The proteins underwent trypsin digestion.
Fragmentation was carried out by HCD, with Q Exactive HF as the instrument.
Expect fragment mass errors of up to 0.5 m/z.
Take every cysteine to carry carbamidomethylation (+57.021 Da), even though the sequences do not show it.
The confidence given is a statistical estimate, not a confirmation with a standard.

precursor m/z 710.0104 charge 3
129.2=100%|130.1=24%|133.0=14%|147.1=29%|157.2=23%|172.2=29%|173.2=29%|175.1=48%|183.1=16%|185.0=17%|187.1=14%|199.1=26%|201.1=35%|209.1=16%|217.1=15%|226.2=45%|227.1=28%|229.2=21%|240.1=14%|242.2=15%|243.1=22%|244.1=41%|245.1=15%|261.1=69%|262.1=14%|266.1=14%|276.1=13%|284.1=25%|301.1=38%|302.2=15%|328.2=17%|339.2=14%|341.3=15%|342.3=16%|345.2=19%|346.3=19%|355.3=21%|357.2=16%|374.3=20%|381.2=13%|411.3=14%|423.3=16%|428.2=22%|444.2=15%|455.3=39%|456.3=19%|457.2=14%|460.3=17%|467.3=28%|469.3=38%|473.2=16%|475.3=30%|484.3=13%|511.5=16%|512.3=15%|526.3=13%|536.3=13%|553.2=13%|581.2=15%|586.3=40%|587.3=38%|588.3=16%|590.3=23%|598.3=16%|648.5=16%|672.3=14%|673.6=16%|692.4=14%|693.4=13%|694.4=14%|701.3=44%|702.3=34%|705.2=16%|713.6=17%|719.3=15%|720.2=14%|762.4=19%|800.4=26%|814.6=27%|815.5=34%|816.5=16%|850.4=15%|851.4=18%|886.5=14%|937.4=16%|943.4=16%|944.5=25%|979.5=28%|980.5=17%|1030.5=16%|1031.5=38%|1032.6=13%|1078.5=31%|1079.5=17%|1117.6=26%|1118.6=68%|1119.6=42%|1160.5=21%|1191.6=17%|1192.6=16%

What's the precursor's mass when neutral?
2127.009 Da, which is the difference m/z − 1.00728 multiplied by 3.

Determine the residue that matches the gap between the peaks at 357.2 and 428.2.
The residue mass of alanine (A) is 71.0, which matches the gap of 71.0.

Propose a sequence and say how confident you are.
LDKAEDQHLVEMEDTLNK
Assignment confidence: 99%
Other possibilities: none in contention

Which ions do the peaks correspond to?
{"y1": 147.1, "y2": 261.1, "y3": 374.3, "y4": 475.3, "y5": 590.3, "y6": 719.3, "y7": 850.4, "y8": 979.5, "y9": 1078.5, "y10": 1191.6, "y14 2+": 851.4, "y15 2+": 886.5, "b2": 229.2, "b3": 357.2, "b4": 428.2, "b6": 672.3, "b7": 800.4, "b8": 937.4, "b8 2+": 469.3, "y1-H2O": 129.2, "y2-H2O": 243.1, "y2-NH3": 244.1, "y6-H2O": 701.3, "b3-H2O": 339.2, "a2": 201.1, "y8 M+1": 980.5, "y9 M+1": 1079.5, "y10 M+1": 1192.6}

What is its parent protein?
CAP-Gly domain-containing linker protein 1 (CLIP1, P30622), residues 717 to 734.

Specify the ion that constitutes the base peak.
m/z 129.2: y1-H2O, the last residue (K), charge 1+ after loss of water.

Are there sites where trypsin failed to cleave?
Cleavage did not occur after K3; the total is 1.

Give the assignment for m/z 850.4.
The signal at m/z 850.4 is annotated y7: the last 7 residues (MEDTLNK), charge 1+.